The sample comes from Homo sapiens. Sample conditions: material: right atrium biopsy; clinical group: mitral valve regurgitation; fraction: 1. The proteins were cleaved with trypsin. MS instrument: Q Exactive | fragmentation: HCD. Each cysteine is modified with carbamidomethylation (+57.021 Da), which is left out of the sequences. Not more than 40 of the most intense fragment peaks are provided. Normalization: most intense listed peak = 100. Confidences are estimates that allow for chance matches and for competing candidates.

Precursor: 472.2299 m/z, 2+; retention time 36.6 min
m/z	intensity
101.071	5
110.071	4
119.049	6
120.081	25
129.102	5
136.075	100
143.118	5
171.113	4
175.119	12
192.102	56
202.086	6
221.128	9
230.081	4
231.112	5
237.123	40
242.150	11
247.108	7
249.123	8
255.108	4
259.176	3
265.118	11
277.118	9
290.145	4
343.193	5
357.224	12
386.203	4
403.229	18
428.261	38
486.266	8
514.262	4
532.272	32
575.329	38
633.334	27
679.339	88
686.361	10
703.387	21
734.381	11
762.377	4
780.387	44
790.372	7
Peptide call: YTFELS(+27.99)R (90%)
Chemical formula: C43H62N10O14 | Monoisotopic mass: 942.4447 Da | Backbone bonds with an ion: 6 of 6 | From protein: Vitamin D-binding protein (GC, P02774) | Observed mass: 942.445 Da | Stretches of unproven order: none
Assigned peaks:
120.081  immonium F
136.075  immonium Y
175.119  y1
221.128  int. TF-CO
231.112  int. TF-H2O
237.123  a2
247.108  b2-H2O
249.123  int. TF
265.118  b2
277.118  int. FE
290.145  y2
386.203  y3-NH3
403.229  y3
514.262  y4-H2O
532.272  y4
679.339  y5
762.377  y6-H2O
780.387  y6